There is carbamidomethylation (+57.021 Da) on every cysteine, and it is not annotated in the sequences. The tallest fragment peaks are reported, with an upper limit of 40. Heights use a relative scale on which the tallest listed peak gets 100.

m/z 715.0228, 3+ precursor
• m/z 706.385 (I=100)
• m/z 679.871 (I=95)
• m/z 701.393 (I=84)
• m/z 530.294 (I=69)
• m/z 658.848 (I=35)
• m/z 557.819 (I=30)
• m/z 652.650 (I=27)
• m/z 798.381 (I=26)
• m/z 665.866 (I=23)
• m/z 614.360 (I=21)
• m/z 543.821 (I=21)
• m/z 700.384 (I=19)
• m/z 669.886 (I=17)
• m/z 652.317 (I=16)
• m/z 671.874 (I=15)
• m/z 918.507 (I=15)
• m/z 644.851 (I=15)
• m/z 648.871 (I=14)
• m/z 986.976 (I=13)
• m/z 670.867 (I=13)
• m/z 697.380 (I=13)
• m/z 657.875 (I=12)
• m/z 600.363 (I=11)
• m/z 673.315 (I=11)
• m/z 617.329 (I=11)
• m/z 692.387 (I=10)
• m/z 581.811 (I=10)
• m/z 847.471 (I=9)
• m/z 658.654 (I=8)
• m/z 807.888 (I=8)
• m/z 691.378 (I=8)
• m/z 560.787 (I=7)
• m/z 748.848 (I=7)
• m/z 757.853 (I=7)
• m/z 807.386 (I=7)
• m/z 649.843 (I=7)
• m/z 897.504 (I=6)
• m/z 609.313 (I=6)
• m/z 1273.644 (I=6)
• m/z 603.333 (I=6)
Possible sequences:
1. GIPGSSVTVVDDEGNSVPANTK (possible)
Neutral mass: 2142.047 Da
Explained peaks: 530.294: y5, 673.315: y13++, 986.976: y20++, 897.504: b10

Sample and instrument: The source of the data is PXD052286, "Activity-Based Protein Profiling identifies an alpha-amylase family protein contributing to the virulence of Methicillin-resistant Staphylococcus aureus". The specimen is from Staphylococcus aureus. Live cells labelled with biotinylated probes (2 µM) or DMSO, lysed in RIPA, streptavidin enrichment, on-bead trypsin digestion, C18 cleanup; nanoLC C18 60 min gradient, Orbitrap Exploris 480 DDA Top20; Proteome Discoverer 2.5. The sample: strain: USA300 JE2; material: cells; medium: tryptic soy agar with 100 mM MgCl2; time: 24 h growth; extract: streptavidin enrichment of probe-labelled proteins. Enzyme used for proteolysis: trypsin. Spectra were acquired by CID fragmentation.